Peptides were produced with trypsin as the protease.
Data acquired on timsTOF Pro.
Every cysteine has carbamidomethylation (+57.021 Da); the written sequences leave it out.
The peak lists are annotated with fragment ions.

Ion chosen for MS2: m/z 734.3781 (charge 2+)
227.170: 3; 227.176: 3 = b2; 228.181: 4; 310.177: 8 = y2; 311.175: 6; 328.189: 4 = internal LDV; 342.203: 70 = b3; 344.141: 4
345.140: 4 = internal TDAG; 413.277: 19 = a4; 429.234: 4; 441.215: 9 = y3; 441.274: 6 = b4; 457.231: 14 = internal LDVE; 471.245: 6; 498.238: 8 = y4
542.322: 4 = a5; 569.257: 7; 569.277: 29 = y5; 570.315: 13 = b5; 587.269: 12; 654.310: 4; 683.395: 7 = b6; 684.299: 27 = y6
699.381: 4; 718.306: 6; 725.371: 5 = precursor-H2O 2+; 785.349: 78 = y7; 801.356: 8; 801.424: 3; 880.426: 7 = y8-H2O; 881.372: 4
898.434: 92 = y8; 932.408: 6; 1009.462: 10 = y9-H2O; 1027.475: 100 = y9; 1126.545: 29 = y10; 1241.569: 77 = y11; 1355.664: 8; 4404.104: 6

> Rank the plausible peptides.
LLDVELTDAGMYK, probability 99%

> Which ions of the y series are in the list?
y2, y3, y4, y5, y6, y7, y8, y9, y10 and y11.

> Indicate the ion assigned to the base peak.
m/z 1027.475: y9, the last 9 residues (ELTDAGMYK), charge 1+.

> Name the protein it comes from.
Ig-like domain-containing protein (EDS130_LOCUS21948, A0A814RWQ2, Adineta ricciae), residues 4670 to 4682.

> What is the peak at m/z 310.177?
m/z 310.177 is labelled y2, which refers to the last 2 residues (YK), charge 1+.